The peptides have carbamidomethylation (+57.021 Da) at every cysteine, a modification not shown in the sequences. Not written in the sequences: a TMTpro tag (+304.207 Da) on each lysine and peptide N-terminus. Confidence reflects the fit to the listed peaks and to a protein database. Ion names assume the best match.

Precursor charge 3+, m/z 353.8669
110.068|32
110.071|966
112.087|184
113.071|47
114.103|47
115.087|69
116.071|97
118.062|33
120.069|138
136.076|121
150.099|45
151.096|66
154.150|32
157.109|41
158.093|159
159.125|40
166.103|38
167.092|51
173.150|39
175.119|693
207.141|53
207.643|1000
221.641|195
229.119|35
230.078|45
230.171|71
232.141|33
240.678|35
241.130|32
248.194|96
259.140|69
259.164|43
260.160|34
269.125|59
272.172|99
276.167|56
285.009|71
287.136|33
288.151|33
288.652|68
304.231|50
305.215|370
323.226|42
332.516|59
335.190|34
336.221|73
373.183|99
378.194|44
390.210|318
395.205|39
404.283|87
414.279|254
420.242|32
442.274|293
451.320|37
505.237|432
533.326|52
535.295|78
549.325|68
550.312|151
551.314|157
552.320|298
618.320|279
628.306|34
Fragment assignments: 110.071 [H immonium], 112.087 [R-NH3 immonium], 157.109 [y(1)-H2O], 158.093 [y(1)-NH3], 175.119 [y(1)], 221.641 [b(1)++], 305.215 [cleaved tag], 373.183 [y(4)-NH3], 390.210 [y(4)], 414.279 [a(1)], 442.274 [b(1)], 618.320 [y(6)]
Shortlist:
* HDLGSAR [60%]
* HLDGSAR [5%]
The peaks leave doubt about the order of one residue pair.
Precursor neutral mass: 1058.579 Da

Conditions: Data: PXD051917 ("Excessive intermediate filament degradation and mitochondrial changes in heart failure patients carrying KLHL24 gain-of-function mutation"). The sample is from Homo sapiens. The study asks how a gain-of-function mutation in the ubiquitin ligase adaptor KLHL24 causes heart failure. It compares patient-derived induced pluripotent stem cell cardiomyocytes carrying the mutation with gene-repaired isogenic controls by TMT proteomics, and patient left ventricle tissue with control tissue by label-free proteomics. The digesting enzyme was trypsin. These are HCD spectra acquired on Orbitrap Exploris 480.